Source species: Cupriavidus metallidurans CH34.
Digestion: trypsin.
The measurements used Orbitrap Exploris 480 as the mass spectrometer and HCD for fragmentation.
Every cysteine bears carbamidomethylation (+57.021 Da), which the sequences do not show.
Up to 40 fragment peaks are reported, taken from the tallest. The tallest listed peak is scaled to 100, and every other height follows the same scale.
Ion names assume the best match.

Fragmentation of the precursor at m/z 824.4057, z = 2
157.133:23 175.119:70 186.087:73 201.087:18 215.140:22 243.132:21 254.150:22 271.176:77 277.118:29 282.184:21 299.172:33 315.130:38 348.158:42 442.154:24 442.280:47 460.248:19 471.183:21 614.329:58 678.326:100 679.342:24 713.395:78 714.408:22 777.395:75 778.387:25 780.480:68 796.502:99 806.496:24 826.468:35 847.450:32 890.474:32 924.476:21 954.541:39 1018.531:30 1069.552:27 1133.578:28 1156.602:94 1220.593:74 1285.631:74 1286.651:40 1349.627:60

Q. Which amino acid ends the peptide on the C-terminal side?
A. Arginine, R.

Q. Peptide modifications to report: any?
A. The answer is yes: oxidation on M13.

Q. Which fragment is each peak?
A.
- 175.12: y1+
- 678.33: y6+
- 777.40: y7+
- 890.47: y8+
- 1018.53: y9+
- 1133.58: y10+
- 1220.59: y11+
- 1349.63: y12+
- 186.09: b3+
- 299.17: b4+
- 442.28: y4-CH4SO+
- 614.33: y6-CH4SO+
- 713.40: y7-CH4SO+
- 954.54: y9-CH4SO+
- 1156.60: y11-CH4SO+
- 1285.63: y12-CH4SO+
- 271.18: a4+

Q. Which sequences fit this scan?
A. GGAIESDQIVGDM(+15.99)LAR
Match probability: 0.99

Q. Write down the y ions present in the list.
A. y1, y6, y7, y8, y9, y10, y11 and y12.

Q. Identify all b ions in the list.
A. b3 and b4.

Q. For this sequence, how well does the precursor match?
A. The computed m/z is 824.4040; the error is therefore +2.1 ppm.